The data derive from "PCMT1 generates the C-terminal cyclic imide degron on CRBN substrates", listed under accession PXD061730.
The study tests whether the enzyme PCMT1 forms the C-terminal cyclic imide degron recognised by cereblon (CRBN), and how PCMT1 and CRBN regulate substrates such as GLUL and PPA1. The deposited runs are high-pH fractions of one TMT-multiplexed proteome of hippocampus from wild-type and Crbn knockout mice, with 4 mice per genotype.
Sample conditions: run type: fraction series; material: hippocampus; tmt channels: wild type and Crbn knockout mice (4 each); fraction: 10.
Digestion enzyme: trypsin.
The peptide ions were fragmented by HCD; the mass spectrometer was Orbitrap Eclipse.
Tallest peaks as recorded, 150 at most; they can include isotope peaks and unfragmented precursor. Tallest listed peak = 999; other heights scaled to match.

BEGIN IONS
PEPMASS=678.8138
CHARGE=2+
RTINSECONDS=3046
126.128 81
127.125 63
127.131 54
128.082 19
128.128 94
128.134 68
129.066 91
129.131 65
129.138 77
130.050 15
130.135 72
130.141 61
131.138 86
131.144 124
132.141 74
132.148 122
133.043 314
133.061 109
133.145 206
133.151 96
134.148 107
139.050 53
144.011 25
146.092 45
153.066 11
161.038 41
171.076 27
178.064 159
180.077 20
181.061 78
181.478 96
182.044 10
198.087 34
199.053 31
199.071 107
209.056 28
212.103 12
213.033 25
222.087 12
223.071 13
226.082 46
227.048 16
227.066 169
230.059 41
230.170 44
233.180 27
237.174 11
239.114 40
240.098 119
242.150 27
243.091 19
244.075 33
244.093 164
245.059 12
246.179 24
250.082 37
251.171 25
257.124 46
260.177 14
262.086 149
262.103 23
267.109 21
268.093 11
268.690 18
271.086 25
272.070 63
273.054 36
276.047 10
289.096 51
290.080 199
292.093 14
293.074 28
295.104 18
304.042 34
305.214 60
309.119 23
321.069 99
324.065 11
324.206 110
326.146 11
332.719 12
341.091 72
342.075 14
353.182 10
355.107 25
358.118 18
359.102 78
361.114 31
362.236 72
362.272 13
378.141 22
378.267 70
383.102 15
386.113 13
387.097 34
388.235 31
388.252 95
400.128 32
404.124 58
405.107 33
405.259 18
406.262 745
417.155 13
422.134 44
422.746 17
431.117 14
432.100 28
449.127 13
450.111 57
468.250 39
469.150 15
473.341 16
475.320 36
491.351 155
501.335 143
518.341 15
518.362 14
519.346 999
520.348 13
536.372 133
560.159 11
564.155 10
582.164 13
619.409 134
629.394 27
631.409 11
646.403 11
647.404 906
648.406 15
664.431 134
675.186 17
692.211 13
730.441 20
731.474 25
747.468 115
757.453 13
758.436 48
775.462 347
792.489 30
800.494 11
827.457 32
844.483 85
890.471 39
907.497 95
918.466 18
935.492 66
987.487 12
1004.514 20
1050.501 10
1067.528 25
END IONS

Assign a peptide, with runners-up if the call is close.
* [+304.2071]-TIQQC[+57.0215]C[+57.0215]EN | 0.99

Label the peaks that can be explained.
262.103 (y2); 422.134 (y3); 582.164 (y4); 406.262 (b1); 519.346 (b2); 647.404 (b3); 775.462 (b4); 935.492 (b5); 244.093 (y2-H2O); 404.124 (y3-H2O); 405.107 (y3-NH3); 564.155 (y4-H2O); 692.211 (y5-H2O); 501.335 (b2-H2O); 629.394 (b3-H2O); 757.453 (b4-H2O); 758.436 (b4-NH3); 918.466 (b5-NH3); 378.267 (a1); 491.351 (a2); 619.409 (a3); 747.468 (a4); 907.497 (a5); 242.150 (int IQ); 257.124 (int QQ); 262.086 (int C[+57.0215]E-CO); 272.070 (int C[+57.0215]E-H2O); 289.096 (int QC[+57.0215]); 290.080 (int C[+57.0215]E); 293.074 (int C[+57.0215]C[+57.0215]-CO); 321.069 (int C[+57.0215]C[+57.0215]); 417.155 (int QQC[+57.0215]); 432.100 (int C[+57.0215]C[+57.0215]E-H2O); 449.127 (int QC[+57.0215]C[+57.0215]); 450.111 (int C[+57.0215]C[+57.0215]E); 133.043 (imm(C(cam))); 305.214 (whole tag); 126.128 (reporter); 127.125 (reporter); 127.131 (reporter); 128.128 (reporter); 128.134 (reporter); 129.131 (reporter); 129.138 (reporter); 130.135 (reporter); 130.141 (reporter); 131.138 (reporter); 131.144 (reporter); 132.141 (reporter); 132.148 (reporter); 133.145 (reporter); 133.151 (reporter); 134.148 (reporter); 520.348 (b2 isotope); 648.406 (b3 isotope)

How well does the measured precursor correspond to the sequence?
m/z (calc) = 678.8140; error = -0.3 ppm.

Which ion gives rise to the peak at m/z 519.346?
Ion b2 is the peak at m/z 519.346: the first 2 residues (TI), charge 1+.

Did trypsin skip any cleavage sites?
Zero missed sites.